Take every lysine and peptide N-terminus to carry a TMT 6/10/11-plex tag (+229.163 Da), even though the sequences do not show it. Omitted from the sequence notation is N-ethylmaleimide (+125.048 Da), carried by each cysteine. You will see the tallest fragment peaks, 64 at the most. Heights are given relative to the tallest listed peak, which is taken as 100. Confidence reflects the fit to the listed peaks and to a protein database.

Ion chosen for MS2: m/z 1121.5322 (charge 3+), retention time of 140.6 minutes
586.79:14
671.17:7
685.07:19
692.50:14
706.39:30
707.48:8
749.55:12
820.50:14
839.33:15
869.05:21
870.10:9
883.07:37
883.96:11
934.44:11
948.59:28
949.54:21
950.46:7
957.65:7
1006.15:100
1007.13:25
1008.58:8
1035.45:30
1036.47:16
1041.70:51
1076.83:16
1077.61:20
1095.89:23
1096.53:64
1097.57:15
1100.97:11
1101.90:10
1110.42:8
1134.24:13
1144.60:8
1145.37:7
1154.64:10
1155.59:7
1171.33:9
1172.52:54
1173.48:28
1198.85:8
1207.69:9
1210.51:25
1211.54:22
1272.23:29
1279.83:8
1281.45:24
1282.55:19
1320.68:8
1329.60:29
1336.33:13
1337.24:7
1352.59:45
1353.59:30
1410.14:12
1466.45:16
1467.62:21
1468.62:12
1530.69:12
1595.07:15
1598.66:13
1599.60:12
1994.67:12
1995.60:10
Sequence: FTLDCTHPVED[Dehydrated]GIMDAANFEQFLQER (moderate, 75%); FTLDCTHPVE[Dehydrated]DGIMDAANFEQFLQER (very low, 5%); none of these (very low, 20%)
The peaks do not settle the modification site.
Protein match: Large ribosomal subunit protein eL22 (Rpl22, P67984)
Identified fragments (top candidate):
586.79:14 b7²⁺
671.17:7 ?
685.07:19 b9²⁺
692.50:14 ?
706.39:30 b4
707.48:8 b4 13C
749.55:12 b10²⁺
820.50:14 y6
839.33:15 ?
869.05:21 ?
870.10:9 ?
883.07:37 b13²⁺
883.96:11 ?
934.44:11 b5
948.59:28 b14²⁺
949.54:21 ?
950.46:7 ?
957.65:7 ?
1006.15:100 b15²⁺
1007.13:25 ?
1008.58:8 ?
1035.45:30 b6
1036.47:16 b6 13C
1041.70:51 b16²⁺
1076.83:16 b17²⁺
1077.61:20 ?
1095.89:23 y19²⁺
1096.53:64 y8
1097.57:15 y8 13C
1100.97:11 ?
1101.90:10 ?
1110.42:8 ?
1134.24:13 b18²⁺
1144.60:8 a7
1145.37:7 ?
1154.64:10 ?
1155.59:7 ?
1171.33:9 ?
1172.52:54 b7
1173.48:28 b7 13C
1198.85:8 ?
1207.69:9 b19²⁺
1210.51:25 y9
1211.54:22 y9 13C
1272.23:29 b20²⁺
1279.83:8 ?
1281.45:24 y10
1282.55:19 y10 13C
1320.68:8 ?
1329.60:29 ?
1336.33:13 b21²⁺
1337.24:7 ?
1352.59:45 y11
1353.59:30 y11 13C
1410.14:12 ?
1466.45:16 b23²⁺
1467.62:21 y12
1468.62:12 y12 13C
1530.69:12 b24²⁺
1595.07:15 b25²⁺
1598.66:13 y13
1599.60:12 y13 13C
1994.67:12 ?
1995.60:10 ?

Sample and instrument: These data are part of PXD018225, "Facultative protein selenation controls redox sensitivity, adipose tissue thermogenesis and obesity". The sample comes from Mus musculus. The digesting enzyme was trypsin. Instrument: LTQ Orbitrap Velos; fragmentation: CID. Fragments were measured at unit resolution, so match them within 0.5 m/z.